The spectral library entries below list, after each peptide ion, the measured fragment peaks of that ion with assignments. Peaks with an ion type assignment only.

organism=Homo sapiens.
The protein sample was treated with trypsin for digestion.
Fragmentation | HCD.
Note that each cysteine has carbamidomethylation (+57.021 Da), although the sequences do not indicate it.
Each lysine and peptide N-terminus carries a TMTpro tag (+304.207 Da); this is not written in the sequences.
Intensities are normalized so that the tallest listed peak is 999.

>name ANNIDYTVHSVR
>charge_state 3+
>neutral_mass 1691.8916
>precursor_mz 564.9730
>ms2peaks
m/z:110.071 relInt:315 annotation:Imm-H
m/z:136.075 relInt:500 annotation:Imm-Y
m/z:158.092 relInt:24 annotation:y1-NH3
m/z:175.119 relInt:214 annotation:y1
m/z:225.098 relInt:76 annotation:internal HS
m/z:229.118 relInt:28 annotation:internal ID
m/z:237.136 relInt:46 annotation:internal VH
m/z:249.642 relInt:179 annotation:y4(2+)
m/z:251.102 relInt:58 annotation:internal DY-CO
m/z:265.117 relInt:22 annotation:internal YT
m/z:274.187 relInt:46 annotation:y2
m/z:279.098 relInt:23 annotation:internal DY
m/z:299.177 relInt:40 annotation:y5(2+)
m/z:305.215 relInt:149 annotation:cleaved tag
m/z:324.167 relInt:32 annotation:internal VHS
m/z:338.182 relInt:28 annotation:internal TVH
m/z:348.257 relInt:35 annotation:a1
m/z:349.700 relInt:29 annotation:y6(2+)
m/z:361.219 relInt:213 annotation:y3
m/z:362.135 relInt:45 annotation:internal DYT-H2O
m/z:376.253 relInt:236 annotation:b1
m/z:380.145 relInt:27 annotation:internal DYT
m/z:462.301 relInt:34 annotation:a2
m/z:480.266 relInt:23 annotation:y4-H2O
m/z:481.250 relInt:103 annotation:y4-NH3
m/z:490.295 relInt:544 annotation:b2
m/z:498.277 relInt:363 annotation:y4
m/z:576.343 relInt:165 annotation:a3
m/z:580.318 relInt:23 annotation:y5-NH3
m/z:587.311 relInt:97 annotation:b3-NH3
m/z:597.345 relInt:267 annotation:y5
m/z:604.338 relInt:999 annotation:b3
m/z:681.367 relInt:23 annotation:y6-NH3
m/z:689.427 relInt:33 annotation:a4
m/z:698.392 relInt:340 annotation:y6
m/z:717.422 relInt:77 annotation:b4
m/z:815.423 relInt:54 annotation:b5-NH3
m/z:832.448 relInt:317 annotation:b5
m/z:843.447 relInt:34 annotation:y7-H2O
m/z:861.456 relInt:337 annotation:y7
m/z:958.470 relInt:51 annotation:y8-H2O
m/z:959.463 relInt:55 annotation:y8-NH3
m/z:976.482 relInt:462 annotation:y8
m/z:995.512 relInt:27 annotation:b6
//
Confidence: confident

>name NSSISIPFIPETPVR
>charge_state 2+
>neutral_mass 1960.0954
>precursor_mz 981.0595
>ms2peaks
m/z:175.119 relInt:675 annotation:y1
m/z:305.215 relInt:439 annotation:cleaved tag
m/z:328.151 relInt:155 annotation:internal PET
m/z:354.214 relInt:325 annotation:y3-NH3
m/z:371.240 relInt:148 annotation:y3
m/z:419.259 relInt:357 annotation:b1
m/z:472.287 relInt:702 annotation:y4
m/z:506.292 relInt:160 annotation:b2
m/z:593.323 relInt:441 annotation:b3
m/z:681.356 relInt:260 annotation:y6-NH3
m/z:698.381 relInt:693 annotation:y6
m/z:775.428 relInt:396 annotation:b5-H2O
m/z:793.439 relInt:999 annotation:b5
m/z:888.515 relInt:443 annotation:b6-H2O
m/z:906.521 relInt:466 annotation:b6
m/z:1055.586 relInt:844 annotation:y9
m/z:1150.647 relInt:162 annotation:b8
//
Confidence: confident

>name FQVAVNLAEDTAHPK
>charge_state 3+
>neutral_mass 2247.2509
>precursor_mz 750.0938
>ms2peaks
m/z:110.071 relInt:574 annotation:Imm-H
m/z:120.081 relInt:44 annotation:Imm-F
m/z:200.139 relInt:31 annotation:internal QV-CO
m/z:209.103 relInt:31 annotation:internal AH
m/z:214.118 relInt:55 annotation:internal VN
m/z:228.134 relInt:42 annotation:internal QV
m/z:274.691 relInt:35 annotation:y2(2+)
m/z:285.155 relInt:24 annotation:internal AVN
m/z:299.171 relInt:26 annotation:internal QVA
m/z:305.216 relInt:67 annotation:cleaved tag
m/z:343.221 relInt:58 annotation:y3(2+)
m/z:424.289 relInt:26 annotation:a1
m/z:451.322 relInt:158 annotation:y1
m/z:452.286 relInt:102 annotation:b1
m/z:548.374 relInt:999 annotation:y2
m/z:580.343 relInt:205 annotation:b2
m/z:651.417 relInt:42 annotation:a3
m/z:667.422 relInt:28 annotation:y3-H2O
m/z:679.412 relInt:266 annotation:b3
m/z:685.433 relInt:81 annotation:y3
m/z:756.472 relInt:36 annotation:y4
m/z:849.517 relInt:200 annotation:b5
m/z:857.522 relInt:29 annotation:y5
m/z:899.473 relInt:24 annotation:b14(2+)
m/z:963.560 relInt:210 annotation:b6
m/z:972.546 relInt:36 annotation:y6
m/z:1076.645 relInt:83 annotation:b7
m/z:1101.587 relInt:28 annotation:y7
m/z:1147.681 relInt:45 annotation:b8
m/z:1172.624 relInt:44 annotation:y8
m/z:1391.754 relInt:33 annotation:b10
m/z:1399.754 relInt:30 annotation:y10
m/z:1492.792 relInt:26 annotation:b11
m/z:1545.817 relInt:24 annotation:b12-H2O
m/z:1563.836 relInt:24 annotation:b12
//
Confidence: confident

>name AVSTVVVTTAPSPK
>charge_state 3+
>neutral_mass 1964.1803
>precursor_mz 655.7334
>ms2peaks
m/z:274.692 relInt:174 annotation:y2(2+)
m/z:305.215 relInt:291 annotation:cleaved tag
m/z:376.253 relInt:114 annotation:b1
m/z:451.320 relInt:564 annotation:y1
m/z:475.322 relInt:130 annotation:b2
m/z:548.375 relInt:999 annotation:y2
m/z:562.354 relInt:117 annotation:b3
m/z:635.407 relInt:181 annotation:y3
m/z:645.384 relInt:253 annotation:b4-H2O
m/z:663.400 relInt:475 annotation:b4
m/z:732.457 relInt:593 annotation:y4
m/z:744.457 relInt:120 annotation:b5-H2O
m/z:762.470 relInt:681 annotation:b5
m/z:803.499 relInt:58 annotation:y5
m/z:861.537 relInt:456 annotation:b6
m/z:960.607 relInt:69 annotation:b7
//
Confidence: confident